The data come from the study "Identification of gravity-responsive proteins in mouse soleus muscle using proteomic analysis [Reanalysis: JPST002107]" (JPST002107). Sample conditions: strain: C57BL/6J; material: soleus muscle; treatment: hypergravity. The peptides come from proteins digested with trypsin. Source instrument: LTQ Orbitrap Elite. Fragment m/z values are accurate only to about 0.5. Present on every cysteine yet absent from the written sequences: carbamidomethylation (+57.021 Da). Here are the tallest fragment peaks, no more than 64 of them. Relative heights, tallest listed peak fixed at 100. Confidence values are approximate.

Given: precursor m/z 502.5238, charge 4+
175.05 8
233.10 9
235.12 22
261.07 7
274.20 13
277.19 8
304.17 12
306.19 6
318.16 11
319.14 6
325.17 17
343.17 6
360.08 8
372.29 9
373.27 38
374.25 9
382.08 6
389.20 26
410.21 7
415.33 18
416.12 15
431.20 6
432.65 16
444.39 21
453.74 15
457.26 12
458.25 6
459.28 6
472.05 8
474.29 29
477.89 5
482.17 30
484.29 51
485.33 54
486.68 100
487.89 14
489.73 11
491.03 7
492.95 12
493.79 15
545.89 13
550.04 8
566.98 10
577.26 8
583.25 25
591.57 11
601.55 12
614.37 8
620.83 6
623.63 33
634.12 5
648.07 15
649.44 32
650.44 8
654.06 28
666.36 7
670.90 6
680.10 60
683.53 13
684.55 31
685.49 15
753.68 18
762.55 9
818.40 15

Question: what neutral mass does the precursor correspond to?
The m/z less the proton mass (1.00728), all multiplied by 4, is 2006.066 Da.

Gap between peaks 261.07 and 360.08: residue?
The gap amounts to 99.01; the matching residue is valine (V) at residue mass 99.07.

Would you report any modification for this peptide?
Yes, as follows: oxidation on M1.

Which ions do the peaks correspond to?
175.05	y1
274.20	y2
373.27	y3
649.44	y5
762.55	y6
482.17	y8++
583.25	y15+++
620.83	y16+++
261.07	b2
360.08	b3
566.98	b10++
680.10	b12++
753.68	b13++
818.40	b14++
670.90	b12-H2O++
233.10	a2
623.63	b11++ or y10++
374.25	y3 isotope
650.44	y5 isotope

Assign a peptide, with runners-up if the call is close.
M[+15.9949]IVSEKGFHSLIFEVVR [0.99]